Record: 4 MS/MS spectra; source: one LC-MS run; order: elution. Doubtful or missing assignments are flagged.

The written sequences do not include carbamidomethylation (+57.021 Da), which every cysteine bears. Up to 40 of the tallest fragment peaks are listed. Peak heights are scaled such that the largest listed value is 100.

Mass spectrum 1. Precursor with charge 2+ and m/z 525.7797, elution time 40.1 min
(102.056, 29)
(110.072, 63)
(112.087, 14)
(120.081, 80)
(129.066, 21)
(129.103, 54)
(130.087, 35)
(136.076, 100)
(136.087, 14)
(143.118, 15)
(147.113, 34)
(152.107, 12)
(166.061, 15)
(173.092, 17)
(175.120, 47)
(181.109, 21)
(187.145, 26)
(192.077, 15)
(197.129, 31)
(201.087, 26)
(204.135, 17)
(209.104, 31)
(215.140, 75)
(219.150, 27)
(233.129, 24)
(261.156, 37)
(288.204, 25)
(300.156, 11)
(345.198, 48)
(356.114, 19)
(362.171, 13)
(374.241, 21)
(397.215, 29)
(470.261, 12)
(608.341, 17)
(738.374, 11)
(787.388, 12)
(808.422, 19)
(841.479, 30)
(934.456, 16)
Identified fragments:
* 147.113 = y1 +K
* 204.135 = y2 +G
* 261.156 = y3 +G
* 374.241 = y4 +L
* 608.341 = y6 +AY
* 808.422 = y8 +AE
* 129.103 = y1-H2O
* 130.087 = y1-NH3
* 102.056 = a1
* 215.140 = a2
* 136.076 = immonium Y
Putative peptide: EIAEAYLGGK
How sure: fairly high
Elemental formula: C47H75N11O16; Bond coverage: 6 of 9; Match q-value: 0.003

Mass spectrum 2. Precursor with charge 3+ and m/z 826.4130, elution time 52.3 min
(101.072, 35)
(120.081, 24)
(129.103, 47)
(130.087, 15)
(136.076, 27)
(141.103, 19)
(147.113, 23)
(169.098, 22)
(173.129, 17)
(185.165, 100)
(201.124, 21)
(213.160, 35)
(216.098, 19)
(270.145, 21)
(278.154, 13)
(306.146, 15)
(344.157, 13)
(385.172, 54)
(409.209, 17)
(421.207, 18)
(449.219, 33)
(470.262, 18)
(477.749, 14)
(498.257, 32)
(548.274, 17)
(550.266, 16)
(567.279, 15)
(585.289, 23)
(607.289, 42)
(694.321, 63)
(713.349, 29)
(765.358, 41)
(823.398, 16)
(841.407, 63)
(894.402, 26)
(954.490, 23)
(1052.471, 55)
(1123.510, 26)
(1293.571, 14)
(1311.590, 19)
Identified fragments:
* 147.113 = y1 +K
* 278.154 = y2 +M
* 449.219 = y4 +GN
* 550.266 = y5 +T
* 607.289 = y6 +G
* 694.321 = y7 +S
* 765.358 = y8 +A
* 894.402 = y9 +E
* 1052.471 = y11 +GT
* 1123.510 = y12 +A
* 1311.590 = y14 +ST
* 213.160 = b2 +VI
* 129.103 = y1-H2O
* 130.087 = y1-NH3
* 1293.571 = y14-H2O
* 185.165 = a2
* 141.103 = int PA-CO
* 169.098 = int PA
* 173.129 = int LS-CO
* 201.124 = int LS
* 216.098 = int SQ
* 270.145 = int PAT
* 344.157 = int SQQ
* 385.172 = int PATD
* 498.257 = int PATDL
* 585.289 = int PATDLS
* 101.072 = immonium Q
Putative peptide: VIPATDLSQQISTAGTEASGTGNMK
How sure: high
Elemental formula: C102H173N29O40S; Bond coverage: 12 of 24; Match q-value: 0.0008

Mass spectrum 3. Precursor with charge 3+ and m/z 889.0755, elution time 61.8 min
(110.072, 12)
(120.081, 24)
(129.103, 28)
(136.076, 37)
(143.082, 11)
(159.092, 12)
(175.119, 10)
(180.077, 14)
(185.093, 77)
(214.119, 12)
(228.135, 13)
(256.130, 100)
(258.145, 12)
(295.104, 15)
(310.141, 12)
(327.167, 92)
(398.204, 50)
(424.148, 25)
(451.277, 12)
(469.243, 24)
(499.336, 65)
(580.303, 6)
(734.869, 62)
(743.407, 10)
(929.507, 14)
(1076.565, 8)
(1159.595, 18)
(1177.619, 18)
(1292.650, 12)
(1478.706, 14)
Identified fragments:
* 499.336 = y4
* 743.407 = y6 +ED
* 929.507 = y8 +SV
* 1177.619 = y10 +TF
* 1292.650 = y11 +D
* 1478.706 = y13 +DA
* 185.093 = b2 +(+42.01)-AA
* 256.130 = b3 +A
* 327.167 = b4 +A
* 398.204 = b5 +A
* 469.243 = b6 +A
* 129.103 = y1-H2O
* 228.135 = a3
* 143.082 = int AA
* 214.119 = int AAA
* 120.081 = immonium F
* 159.092 = immonium W
Putative peptide: (+42.01)-AAAAAAAGDSDSWDADTFSVEDPVRK
How sure: fairly high
Elemental formula: C113H169N31O44; Bond coverage: 11 of 25; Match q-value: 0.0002

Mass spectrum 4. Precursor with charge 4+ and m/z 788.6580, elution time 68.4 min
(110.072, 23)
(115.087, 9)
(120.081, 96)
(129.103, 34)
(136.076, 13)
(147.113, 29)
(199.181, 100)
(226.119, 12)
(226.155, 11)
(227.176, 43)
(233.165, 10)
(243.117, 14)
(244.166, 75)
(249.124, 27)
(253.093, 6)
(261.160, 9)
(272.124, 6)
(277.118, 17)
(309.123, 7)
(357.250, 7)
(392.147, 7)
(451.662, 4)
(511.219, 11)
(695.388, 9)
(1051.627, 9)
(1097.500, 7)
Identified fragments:
* 147.113 = y1 +K
* 244.166 = y2 +P
* 357.250 = y3 +I
* 1051.627 = y9
* 227.176 = b2 +II
* 129.103 = y1-H2O
* 226.155 = y2-H2O
* 199.181 = a2
* 226.119 = int PQ
* 233.165 = int IF-CO
* 249.124 = int FE-CO
* 253.093 = int HD
* 261.160 = int IF
* 277.118 = int FE
* 392.147 = int FED
* 695.388 = int PTHFLV
* 110.072 = immonium H
* 120.081 = immonium F
Putative peptide: IIFEDDQCLAFHDISPQAPTHFLVIPK
How sure: low

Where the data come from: Organism of origin: Equus caballus. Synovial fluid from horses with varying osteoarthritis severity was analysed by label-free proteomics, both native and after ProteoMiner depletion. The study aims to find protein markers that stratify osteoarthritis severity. The sample: material: synovial fluid; extract: ProteoMiner depleted. Enzyme: trypsin. MS instrument: Q Exactive.